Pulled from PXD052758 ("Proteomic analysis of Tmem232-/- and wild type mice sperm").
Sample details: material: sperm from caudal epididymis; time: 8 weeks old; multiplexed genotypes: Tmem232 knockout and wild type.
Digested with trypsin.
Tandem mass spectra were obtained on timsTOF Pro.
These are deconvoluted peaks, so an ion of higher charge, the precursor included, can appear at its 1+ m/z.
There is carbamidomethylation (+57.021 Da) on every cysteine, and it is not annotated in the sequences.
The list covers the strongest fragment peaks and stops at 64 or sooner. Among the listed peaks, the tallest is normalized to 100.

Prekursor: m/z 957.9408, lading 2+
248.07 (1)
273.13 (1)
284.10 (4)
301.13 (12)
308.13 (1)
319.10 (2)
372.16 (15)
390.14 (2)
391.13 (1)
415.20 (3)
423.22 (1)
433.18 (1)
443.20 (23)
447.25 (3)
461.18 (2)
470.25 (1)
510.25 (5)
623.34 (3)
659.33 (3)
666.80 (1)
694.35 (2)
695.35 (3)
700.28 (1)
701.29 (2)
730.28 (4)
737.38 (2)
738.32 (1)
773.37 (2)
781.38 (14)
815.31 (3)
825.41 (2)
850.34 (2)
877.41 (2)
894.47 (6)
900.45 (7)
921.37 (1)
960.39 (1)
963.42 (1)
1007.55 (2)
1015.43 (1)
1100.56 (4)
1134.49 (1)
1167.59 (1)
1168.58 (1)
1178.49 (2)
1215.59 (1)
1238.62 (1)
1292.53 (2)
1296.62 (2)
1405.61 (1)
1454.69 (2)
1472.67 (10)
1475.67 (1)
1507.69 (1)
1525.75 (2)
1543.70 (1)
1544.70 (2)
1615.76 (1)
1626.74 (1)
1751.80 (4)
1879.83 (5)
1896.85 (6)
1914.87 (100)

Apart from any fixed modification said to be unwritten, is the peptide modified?
Yes, report deamidation on N7.

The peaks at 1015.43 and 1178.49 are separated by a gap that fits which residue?
That is a gap of 163.06, so it matches tyrosine (Y) (residue mass 163.06).

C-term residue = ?
Residue: lysine (K).

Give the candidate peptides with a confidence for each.
YHAAPCN[+0.9840]SIYNISFEK
Probability: 99%

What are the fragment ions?
423.22 = y3 | 510.25 = y4 | 623.34 = y5 | 737.38 = y6 | 900.45 = y7 | 1100.56 = y9 | 1215.59 = y10 | 1472.67 = y12 | 1543.70 = y13 | 1751.80 = y15 | 301.13 = b2 | 372.16 = b3 | 443.20 = b4 | 700.28 = b6 | 815.31 = b7 | 1015.43 = b9 | 1178.49 = b10 | 1292.53 = b11 | 1405.61 = b12 | 738.32 = b13-NH3²⁺ | 415.20 = a4 | 1914.87 = parent | 1544.70 = y13 M+1

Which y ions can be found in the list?
y3, y4, y5, y6, y7, y9, y10, y12, y13 and y15.

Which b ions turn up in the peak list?
b2, b3, b4, b6, b7, b9, b10, b11 and b12.